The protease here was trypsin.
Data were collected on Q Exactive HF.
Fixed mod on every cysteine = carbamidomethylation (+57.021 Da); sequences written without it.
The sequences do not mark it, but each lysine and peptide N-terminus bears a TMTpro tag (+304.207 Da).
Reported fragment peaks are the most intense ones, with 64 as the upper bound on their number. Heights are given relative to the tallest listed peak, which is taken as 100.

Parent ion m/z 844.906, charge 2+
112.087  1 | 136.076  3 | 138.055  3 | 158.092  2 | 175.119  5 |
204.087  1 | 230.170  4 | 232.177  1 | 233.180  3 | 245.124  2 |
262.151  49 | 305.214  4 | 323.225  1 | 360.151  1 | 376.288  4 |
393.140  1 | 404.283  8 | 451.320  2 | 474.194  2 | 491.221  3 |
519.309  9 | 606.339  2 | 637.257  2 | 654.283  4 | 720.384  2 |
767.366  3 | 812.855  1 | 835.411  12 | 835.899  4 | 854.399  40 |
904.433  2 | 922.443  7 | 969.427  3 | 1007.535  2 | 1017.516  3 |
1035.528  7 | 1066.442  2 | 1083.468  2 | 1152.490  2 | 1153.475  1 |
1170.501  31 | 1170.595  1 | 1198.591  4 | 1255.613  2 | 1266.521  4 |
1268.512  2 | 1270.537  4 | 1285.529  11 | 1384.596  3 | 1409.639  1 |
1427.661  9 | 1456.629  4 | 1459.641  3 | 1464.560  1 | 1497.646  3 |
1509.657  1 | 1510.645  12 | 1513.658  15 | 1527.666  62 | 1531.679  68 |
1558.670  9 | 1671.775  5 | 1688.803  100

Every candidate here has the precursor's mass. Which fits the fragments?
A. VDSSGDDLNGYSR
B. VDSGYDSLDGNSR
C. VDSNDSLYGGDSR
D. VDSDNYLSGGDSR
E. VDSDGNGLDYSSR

C; VDSNDSLYGGDSR.

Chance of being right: 99%
Peak annotations:
* 175.119 = y1 +R
* 262.151 = y2 +S
* 491.221 = y5 +GGD
* 654.283 = y6 +Y
* 767.366 = y7 +L
* 854.399 = y8 +S
* 969.427 = y9 +D
* 1083.468 = y10 +N
* 1170.501 = y11 +S
* 1285.529 = y12 +D
* 404.283 = b1 +V
* 519.309 = b2 +D
* 606.339 = b3 +S
* 720.384 = b4 +N
* 835.411 = b5 +D
* 922.443 = b6 +S
* 1035.528 = b7 +L
* 1198.591 = b8 +Y
* 1255.613 = b9 +G
* 1427.661 = b11 +GD
* 158.092 = y1-NH3
* 245.124 = y2-NH3
* 360.151 = y3-NH3
* 474.194 = y5-NH3
* 637.257 = y6-NH3
* 1066.442 = y10-NH3
* 1152.490 = y11-H2O
* 1153.475 = y11-NH3
* 1268.512 = y12-NH3
* 904.433 = b6-H2O
* 1017.516 = b7-H2O
* 1409.639 = b11-H2O
* 376.288 = a1
* 1007.535 = a7
* 1170.595 = a8
* 835.899 = p-H2O^2
* 1688.803 = p
* 393.140 = YGGD internal
* 112.087 = immonium R-NH3
* 136.076 = immonium Y
* 305.214 = tag ion